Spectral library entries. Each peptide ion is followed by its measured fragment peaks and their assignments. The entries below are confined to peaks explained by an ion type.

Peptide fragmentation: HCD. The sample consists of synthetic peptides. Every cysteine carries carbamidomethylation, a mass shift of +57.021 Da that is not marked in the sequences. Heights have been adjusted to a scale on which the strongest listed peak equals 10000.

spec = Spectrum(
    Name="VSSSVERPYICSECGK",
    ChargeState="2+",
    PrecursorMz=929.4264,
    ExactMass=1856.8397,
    masses=[129.102, 130.086, 133.042, 147.112, 187.107, 204.134, 256.128, 343.162, 364.165, 442.227, 475.201, 493.207, 580.240, 635.287, 740.271, 745.384, 792.855, 827.864, 836.376, 836.880, 853.356, 879.893, 880.393, 920.416, 1005.490, 1090.587, 1113.472, 1118.596, 1252.542, 1269.581, 1278.598, 1365.660, 1398.592, 1466.697, 1494.691, 1654.729, 1711.733],
    heights=[2994, 1120, 1143, 1982, 1128, 4459, 1185, 943, 10000, 934, 892, 1349, 3887, 1131, 5449, 4212, 1607, 844, 3014, 3386, 1324, 4007, 4788, 6732, 1583, 2118, 4157, 5155, 905, 1572, 3263, 1276, 1024, 2273, 7231, 1897, 1398],
    assignment=["y1-H2O", "y1-NH3", "immonium C(cam)", "y1", "b2", "y2", "b3-H2O", "b4-H2O", "y3", "b5-H2O", "y4-H2O", "y4", "y5", "y10²⁺", "y6", "b7", "y13²⁺", "b14²⁺", "y14²⁺", "y14²⁺ 13C", "y7", "y15²⁺", "y15²⁺ 13C", "p-H2O²⁺", "b9", "a10", "y9", "b10", "y10-NH3", "y10", "b11", "b12", "y11", "a13", "b13", "b14", "b15"]
)
Confidence: almost certain, 99%

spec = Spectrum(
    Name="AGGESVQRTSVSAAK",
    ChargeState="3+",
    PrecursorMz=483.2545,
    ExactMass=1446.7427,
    masses=[101.071, 102.055, 129.066, 129.102, 130.087, 147.113, 186.088, 200.139, 218.150, 244.095, 289.187, 376.219, 474.269, 523.799, 567.318, 631.837, 660.346, 688.862, 819.457, 947.526, 1159.562, 1202.615, 1230.611],
    heights=[1261, 1339, 3997, 10000, 3413, 4924, 1151, 1056, 3372, 1171, 889, 1840, 1615, 960, 3105, 775, 2074, 3186, 601, 778, 810, 789, 663],
    assignment=["a2", "immonium E", "b2", "y1-H2O", "y1-NH3", "y1", "b3", "y2-H2O", "y2", "internal-GGE", "y3", "y4", "y9²⁺", "y10²⁺", "y11²⁺", "y12²⁺", "y13²⁺", "y14²⁺", "y8", "y9", "b12", "a13", "b13"]
)
Confidence: almost certain, 99%